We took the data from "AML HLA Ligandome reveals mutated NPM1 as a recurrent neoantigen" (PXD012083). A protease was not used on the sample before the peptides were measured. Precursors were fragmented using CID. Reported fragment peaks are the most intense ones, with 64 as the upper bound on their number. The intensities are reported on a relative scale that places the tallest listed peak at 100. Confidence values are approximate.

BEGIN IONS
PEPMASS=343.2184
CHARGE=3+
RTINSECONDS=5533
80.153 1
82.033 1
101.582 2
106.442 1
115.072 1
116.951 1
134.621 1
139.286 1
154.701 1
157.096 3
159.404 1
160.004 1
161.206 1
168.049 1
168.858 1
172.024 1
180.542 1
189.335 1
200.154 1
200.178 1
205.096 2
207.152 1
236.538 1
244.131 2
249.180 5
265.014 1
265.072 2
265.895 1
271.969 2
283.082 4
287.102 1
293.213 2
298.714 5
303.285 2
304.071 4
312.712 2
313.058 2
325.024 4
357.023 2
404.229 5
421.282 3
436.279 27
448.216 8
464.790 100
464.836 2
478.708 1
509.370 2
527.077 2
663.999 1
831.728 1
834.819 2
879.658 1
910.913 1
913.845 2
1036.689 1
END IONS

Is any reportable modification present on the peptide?
Negative.

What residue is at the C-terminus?
The residue is tryptophan (W).

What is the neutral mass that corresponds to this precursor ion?
1026.633 Da, from (m/z − 1.00728) × 3.

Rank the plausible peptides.
VGLRVVAKW [0.98]

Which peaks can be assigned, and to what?
| m/z | ion |
|---|---|
| 157.096 | b2 |
| 205.096 | y1 |
| 312.712 | b6++ |
| 404.229 | y3 |
| 436.279 | y7++ |
| 464.790 | y8++ |

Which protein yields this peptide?
TP53-binding protein 1 (TP53BP1, Q12888), residues 1487 to 1495.

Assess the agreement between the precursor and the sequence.
The m/z should be 343.2186 in theory, so the error is -0.5 ppm.

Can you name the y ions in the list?
y1, y3, y7 and y8.